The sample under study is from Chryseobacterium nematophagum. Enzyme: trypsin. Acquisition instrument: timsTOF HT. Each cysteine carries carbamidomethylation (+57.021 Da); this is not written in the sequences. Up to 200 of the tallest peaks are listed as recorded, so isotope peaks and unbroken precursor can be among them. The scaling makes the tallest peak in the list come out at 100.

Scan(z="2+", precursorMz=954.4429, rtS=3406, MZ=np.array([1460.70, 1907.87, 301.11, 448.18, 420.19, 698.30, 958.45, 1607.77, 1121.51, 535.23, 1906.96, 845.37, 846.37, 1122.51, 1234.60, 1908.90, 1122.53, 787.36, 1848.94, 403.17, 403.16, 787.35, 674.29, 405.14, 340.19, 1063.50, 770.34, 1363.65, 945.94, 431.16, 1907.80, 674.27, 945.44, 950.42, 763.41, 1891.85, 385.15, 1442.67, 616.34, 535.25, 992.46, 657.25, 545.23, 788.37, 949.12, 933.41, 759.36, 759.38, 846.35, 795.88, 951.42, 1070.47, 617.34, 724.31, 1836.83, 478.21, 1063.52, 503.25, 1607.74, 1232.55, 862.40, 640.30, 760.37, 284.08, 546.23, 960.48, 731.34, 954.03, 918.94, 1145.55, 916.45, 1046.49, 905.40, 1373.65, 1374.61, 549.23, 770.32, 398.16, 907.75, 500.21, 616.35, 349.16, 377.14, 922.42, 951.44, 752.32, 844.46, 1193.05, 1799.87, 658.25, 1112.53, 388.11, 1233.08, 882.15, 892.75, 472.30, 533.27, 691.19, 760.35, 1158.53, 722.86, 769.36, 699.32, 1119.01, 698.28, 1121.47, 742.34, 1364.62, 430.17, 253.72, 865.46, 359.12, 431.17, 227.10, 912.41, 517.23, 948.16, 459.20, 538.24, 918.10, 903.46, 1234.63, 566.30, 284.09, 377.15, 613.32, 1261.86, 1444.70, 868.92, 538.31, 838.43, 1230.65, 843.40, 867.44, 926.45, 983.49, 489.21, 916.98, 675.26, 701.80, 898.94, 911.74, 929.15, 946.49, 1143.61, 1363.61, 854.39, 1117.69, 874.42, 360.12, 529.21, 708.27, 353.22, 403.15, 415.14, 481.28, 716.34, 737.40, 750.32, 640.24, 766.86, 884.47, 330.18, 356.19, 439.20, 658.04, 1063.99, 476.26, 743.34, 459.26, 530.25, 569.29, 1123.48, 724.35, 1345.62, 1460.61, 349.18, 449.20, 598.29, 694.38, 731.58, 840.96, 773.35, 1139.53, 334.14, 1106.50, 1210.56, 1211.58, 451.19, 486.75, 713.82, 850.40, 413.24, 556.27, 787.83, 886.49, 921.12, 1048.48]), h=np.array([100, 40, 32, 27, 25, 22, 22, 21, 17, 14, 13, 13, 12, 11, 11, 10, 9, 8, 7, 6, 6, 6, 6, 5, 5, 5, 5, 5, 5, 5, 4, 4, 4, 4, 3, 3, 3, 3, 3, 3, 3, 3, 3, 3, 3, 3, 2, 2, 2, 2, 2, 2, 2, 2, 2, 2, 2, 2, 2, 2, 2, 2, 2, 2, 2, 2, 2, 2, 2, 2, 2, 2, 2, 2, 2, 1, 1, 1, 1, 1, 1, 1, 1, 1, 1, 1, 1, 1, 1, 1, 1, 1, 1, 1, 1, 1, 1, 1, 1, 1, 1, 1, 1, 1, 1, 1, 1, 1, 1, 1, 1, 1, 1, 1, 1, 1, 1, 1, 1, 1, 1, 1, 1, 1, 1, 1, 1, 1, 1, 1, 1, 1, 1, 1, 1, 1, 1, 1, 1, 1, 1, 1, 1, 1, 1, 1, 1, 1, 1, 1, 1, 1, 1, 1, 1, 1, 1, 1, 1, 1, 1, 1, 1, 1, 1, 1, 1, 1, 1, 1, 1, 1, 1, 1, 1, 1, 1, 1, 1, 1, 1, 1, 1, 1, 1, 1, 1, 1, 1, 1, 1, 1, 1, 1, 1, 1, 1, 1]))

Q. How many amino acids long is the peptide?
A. Number of residues: 16.

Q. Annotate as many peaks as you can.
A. int PE (227.10), b3-NH3 (284.09), b3 (301.11), int PEI (340.19), a4 (420.19), b4-H2O (430.17), b4-NH3 (431.16), b4 (448.18), y4 (478.21), int PEIY (503.25), y5-H2O (517.23), y5 (535.23), b5 (545.23), b5 iso1 (546.23), int PEIYL (616.34), int PEIYL iso1 (617.34), b6-NH3 (657.25), b6 (674.27), y6 (698.30), a7 (759.36), a7 iso1 (760.37), int PEIYLF (763.41), b7-H2O (769.36), b7-NH3 (770.34), b7 (787.36), b7 iso1 (788.37), y13-NH3(2+) (795.88), y7 (845.37), y7 iso1 (846.37), y15(2+) (918.94), a8 (922.42), b8-NH3 (933.41), parent-H2O(2+) (945.44), parent-H2O(2+) iso1 (945.94), b8 (950.42), b8 iso1 (951.42), y8 (958.45), b9-NH3 (1046.49), b9 (1063.50), y9 (1121.51), y9 iso1 (1122.51), y9 iso1 (1122.53), b10 (1210.56), y10 (1234.60), y11-H2O (1345.62), y11 (1363.65), b11 (1373.65), y12-H2O (1442.67), y12 (1460.70), y13 (1607.77), y15 (1836.83), parent (1907.87)

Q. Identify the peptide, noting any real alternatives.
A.
1. ANDFPEIYLFYGESDK [0.99]

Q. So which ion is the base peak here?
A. It is y12 at m/z 1460.70: the last 12 residues (PEIYLFYGESDK), charge 1+.

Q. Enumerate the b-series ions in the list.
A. b3, b4, b5, b6, b7, b8, b9, b10 and b11.

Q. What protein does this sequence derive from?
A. Alpha/beta hydrolase (D1632_03905, A0A3M7LG72), residues 244 to 259; it is shared, with other genes numbering 1.